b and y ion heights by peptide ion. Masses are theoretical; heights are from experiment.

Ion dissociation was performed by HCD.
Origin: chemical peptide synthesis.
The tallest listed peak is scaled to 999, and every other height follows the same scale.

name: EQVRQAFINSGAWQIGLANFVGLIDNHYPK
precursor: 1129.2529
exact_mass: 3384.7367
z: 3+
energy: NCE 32
mz: [147.1128,244.1656,258.1085,407.2289,486.7667,500.2665,513.2780,528.7773,543.7881,544.2878,578.3115,587.3042,615.8149,641.3365,651.3335,651.8457,658.3307,708.8671,712.3737,744.3731,744.3857,773.3577,800.9277,808.4024,829.4385,859.4421,864.9445,885.9805,886.4418,893.4552,949.9972,950.0098,972.5261,985.5157,999.5258,1042.5372,1043.0494,1056.5472,1086.5691,1107.0787,1116.0714,1155.6157,1165.6056,1173.6011,1230.6226,1301.6597,1302.6841,1416.7271,1487.7390,1487.7642,1600.8481,1615.7976,1657.8696,1728.8816,1785.9031,1898.9872,1899.0123]
I: [75,583,66,250,40,34,126,86,59,169,136,94,185,145,395,254,468,86,312,510,510,397,93,499,225,373,232,99,349,269,72,72,649,69,160,40,93,902,319,62,73,524,41,282,202,999,746,445,801,801,102,227,484,140,43,72,72]
annotation: ["y1","y2","b2","y3","b8++","y8++","b4","y9++","b9++","y4","y10++","b10++","b11++","b5","b12++","y11++","y5","y12++","b6","b13++","y13++","y6","y14++","b14++","y15++","b7","b15++","y16++","y7","b16++","b17++","y17++","b8","b18++","y8","b19++","y18++","y9","b9","y20++","b20++","y10","b21++","b10","b11","b12","y11","y12","b13","y13","y14","b14","y15","b15","b16","b17","y17"]

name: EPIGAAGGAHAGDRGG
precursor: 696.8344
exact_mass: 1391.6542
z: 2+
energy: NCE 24
mz: [227.1026,289.1619,340.1867,397.2082,404.1888,427.6968,461.2103,463.2154,468.2453,498.7339,527.2447,532.2474,539.2824,583.7867,596.3038,630.8076,632.3130,653.3253,659.3184,669.3063,724.3624,740.3434,797.3649,854.3864,861.4213,925.4235,932.4584,996.4606,1053.4821,1104.5068,1166.5662]
I: [112,243,117,76,44,95,366,237,226,137,790,383,270,582,94,77,977,54,51,479,113,162,274,999,94,782,85,190,627,76,152]
annotation: ["b2","y3","b3","b4","y4","y10++","y5","y11++","b5","y12++","y13++","y6","b6","y14++","b7","b14++","y15++","b8","b15++","y7","b9","y8","y9","y10","b10","y11","b11","y12","y13","b13","y14"]

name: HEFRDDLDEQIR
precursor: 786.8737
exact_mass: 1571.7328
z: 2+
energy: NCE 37
mz: [175.1190,267.1088,416.2616,545.3042,579.2465,643.2758,653.8229,773.4152,800.3322,1028.4432,1157.4858,1285.5443]
I: [999,278,124,539,115,145,257,217,200,307,145,132]
annotation: ["y1","b2","y3","y4","b9++","b10++","y10++","y6","b6","b8","b9","b10"]

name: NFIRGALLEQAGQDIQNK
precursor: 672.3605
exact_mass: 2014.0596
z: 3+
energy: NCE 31
mz: [147.1128,261.1557,262.1186,373.1956,375.2027,386.7269,389.2143,443.2689,502.2984,507.7902,531.3038,571.8195,607.3380,617.3253,659.3624,772.4464,802.4053,820.9394,873.4424,877.4814,877.9628,885.5305,1001.5010,1014.5731,1130.5437,1142.6317,1213.6688,1270.6902]
I: [63,290,112,34,21,68,220,28,181,173,59,107,80,384,280,999,985,21,637,33,62,827,141,664,88,142,27,36]
annotation: ["y1","y2","b2","y6++","b3","b7++","y3","b8++","y4","b9++","b4","b10++","b11++","y5","b6","b7","y7","y15++","y8","y16++","b16++","b8","y9","b9","y10","b10","b11","b12"]

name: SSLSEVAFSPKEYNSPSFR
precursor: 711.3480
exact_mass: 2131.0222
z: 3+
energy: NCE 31
mz: [175.0713,175.1190,253.6397,288.1554,322.1874,375.1874,409.2194,504.2300,506.2722,564.2776,593.3042,603.2985,612.8040,656.3200,674.3356,707.3471,729.8542,765.3728,814.9070,870.4105,879.4283,922.9443,979.4863,999.4531,1023.0024,1127.5480,1224.6007,1311.6328,1458.7012,1529.7383]
I: [257,107,17,97,14,77,20,53,212,121,132,37,623,457,26,123,297,706,546,267,381,999,266,182,36,38,302,162,58,41]
annotation: ["b2","y1","y4++","b3","y2","b4","y3","b5","y4","y9++","y5","b6","y10++","y11++","b7","y6","y12++","y13++","y14++","y7","y15++","y16++","y17++","y8","y18++","y9","y10","y11","y12","y13"]

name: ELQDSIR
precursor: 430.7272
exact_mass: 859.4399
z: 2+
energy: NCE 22
mz: [175.1190,243.1339,288.2030,309.6639,366.2060,371.1925,375.2350,490.2620,618.3206,731.4046]
I: [240,118,165,391,53,17,376,999,728,17]
annotation: ["y1","b2","y2","y5++","y6++","b3","y3","y4","y5","y6"]